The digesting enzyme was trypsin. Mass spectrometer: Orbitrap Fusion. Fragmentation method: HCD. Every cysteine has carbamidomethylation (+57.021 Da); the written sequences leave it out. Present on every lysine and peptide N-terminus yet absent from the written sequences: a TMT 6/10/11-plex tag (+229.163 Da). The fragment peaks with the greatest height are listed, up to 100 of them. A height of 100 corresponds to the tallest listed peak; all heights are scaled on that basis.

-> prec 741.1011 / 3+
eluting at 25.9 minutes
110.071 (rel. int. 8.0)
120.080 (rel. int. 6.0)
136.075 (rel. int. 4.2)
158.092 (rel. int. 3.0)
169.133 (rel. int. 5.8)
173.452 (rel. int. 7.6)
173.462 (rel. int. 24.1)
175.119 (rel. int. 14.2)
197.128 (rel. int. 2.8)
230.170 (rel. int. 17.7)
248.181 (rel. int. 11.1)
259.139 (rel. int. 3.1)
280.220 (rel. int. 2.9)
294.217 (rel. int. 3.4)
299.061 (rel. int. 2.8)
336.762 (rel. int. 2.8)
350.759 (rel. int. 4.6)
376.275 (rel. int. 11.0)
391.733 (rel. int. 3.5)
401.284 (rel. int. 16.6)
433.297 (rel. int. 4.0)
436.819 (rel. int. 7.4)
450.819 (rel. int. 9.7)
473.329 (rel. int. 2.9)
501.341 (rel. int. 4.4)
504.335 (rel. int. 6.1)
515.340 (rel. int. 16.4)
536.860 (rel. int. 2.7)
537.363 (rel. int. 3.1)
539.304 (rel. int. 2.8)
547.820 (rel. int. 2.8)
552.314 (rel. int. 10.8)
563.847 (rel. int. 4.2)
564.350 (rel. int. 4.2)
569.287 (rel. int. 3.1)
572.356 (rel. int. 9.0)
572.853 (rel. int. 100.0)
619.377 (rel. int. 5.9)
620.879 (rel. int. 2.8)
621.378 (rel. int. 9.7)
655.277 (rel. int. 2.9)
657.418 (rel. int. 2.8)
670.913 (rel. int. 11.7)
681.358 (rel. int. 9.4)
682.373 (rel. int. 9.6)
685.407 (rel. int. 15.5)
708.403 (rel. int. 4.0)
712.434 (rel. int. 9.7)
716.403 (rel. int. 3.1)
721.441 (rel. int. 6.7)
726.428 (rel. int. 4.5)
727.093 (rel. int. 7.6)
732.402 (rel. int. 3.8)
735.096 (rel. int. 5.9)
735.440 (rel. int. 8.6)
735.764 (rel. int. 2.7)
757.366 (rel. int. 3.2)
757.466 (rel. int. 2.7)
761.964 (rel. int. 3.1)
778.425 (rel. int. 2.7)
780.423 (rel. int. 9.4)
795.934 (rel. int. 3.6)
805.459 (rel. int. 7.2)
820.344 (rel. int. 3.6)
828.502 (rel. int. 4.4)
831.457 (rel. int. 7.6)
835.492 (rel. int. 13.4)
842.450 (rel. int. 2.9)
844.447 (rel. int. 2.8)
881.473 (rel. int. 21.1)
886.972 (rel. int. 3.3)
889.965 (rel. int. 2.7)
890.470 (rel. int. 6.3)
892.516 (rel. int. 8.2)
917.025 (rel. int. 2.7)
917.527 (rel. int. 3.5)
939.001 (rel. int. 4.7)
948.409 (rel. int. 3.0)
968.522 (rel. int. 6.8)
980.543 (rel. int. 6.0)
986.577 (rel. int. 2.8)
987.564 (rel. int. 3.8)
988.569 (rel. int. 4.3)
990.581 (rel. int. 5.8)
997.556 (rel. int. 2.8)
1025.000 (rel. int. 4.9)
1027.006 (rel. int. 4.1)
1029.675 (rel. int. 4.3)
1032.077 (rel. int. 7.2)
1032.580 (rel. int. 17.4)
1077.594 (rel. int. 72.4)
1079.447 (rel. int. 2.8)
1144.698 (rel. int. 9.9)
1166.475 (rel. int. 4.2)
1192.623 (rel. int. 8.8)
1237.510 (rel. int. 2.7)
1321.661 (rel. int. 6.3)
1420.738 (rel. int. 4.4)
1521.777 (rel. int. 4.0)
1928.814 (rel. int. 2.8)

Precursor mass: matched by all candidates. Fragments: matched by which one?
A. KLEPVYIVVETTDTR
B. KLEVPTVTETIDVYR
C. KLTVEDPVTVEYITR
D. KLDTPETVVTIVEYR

Which one? C, KLTVEDPVTVEYITR.

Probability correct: 99%
Fragment assignments:
136.075	immonium Y
158.092	y1-NH3
169.133	int PV-CO
175.119	y1
197.128	int PV
230.170	whole tag
259.139	y2-NH3
294.217	b1++
350.759	b2++
401.284	b3++
450.819	b4++
515.340	b5++
539.304	y9++
552.314	y4
563.847	b6-H2O++
564.350	b6-H2O++ iso1
572.853	b6++
621.378	b7++
670.913	b8++
681.358	y5
712.434	b9-H2O++
721.441	b9++
735.096	parent-H2O+++
761.964	b10-H2O++
780.423	y6
835.492	b11++
881.473	y7
917.025	b12++
917.527	b12++ iso1
980.543	y8
1029.675	b5
1077.594	y9
1144.698	b6
1192.623	y10
1321.661	y11
1420.738	y12
1521.777	y13